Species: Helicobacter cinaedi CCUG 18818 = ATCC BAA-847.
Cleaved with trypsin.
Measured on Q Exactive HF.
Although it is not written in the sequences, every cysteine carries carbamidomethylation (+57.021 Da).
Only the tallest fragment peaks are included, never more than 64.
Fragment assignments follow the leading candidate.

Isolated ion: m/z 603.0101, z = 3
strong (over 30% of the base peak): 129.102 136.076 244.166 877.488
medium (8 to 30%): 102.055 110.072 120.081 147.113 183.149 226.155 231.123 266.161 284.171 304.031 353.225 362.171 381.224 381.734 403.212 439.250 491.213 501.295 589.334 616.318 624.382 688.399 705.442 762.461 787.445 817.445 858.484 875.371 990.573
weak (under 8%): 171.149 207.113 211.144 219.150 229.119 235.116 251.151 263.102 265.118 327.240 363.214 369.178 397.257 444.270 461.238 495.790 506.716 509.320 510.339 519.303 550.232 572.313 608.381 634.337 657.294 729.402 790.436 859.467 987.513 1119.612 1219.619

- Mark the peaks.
  102.055,immonium E
110.072,immonium H
120.081,immonium F
129.102,y1-H2O
147.113,y1
211.144,b2-NH3
226.155,y2-H2O
244.166,y2
327.240,b3
353.225,y6 2+
362.171,internal VFD
363.214,y3-H2O
369.178,internal N[+0.9840]GPV
381.224,y3
381.734,y7 2+
439.250,y8 2+
461.238,internal VVFD
491.213,internal FDVE
495.790,y9 2+
509.320,y4
572.313,b5-NH3
589.334,b5
688.399,b6
705.442,y6
762.461,y7
817.445,b7
877.488,y8
990.573,y9
1119.612,y10

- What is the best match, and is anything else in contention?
  KVVFDVELN[+0.9840]GPVKHPK
Reliability: 0.99

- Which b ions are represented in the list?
  b3, b5, b6 and b7.

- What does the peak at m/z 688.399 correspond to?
  The peak at m/z 688.399 is the ion b6, which here means the first 6 residues (KVVFDV), charge 1+.

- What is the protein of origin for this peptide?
  YceI-like domain protein (HCBAA847_0086, A0AAI8QF86), residues 123 to 138.

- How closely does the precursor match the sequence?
  Expected m/z 603.0086; deviation +2.5 ppm.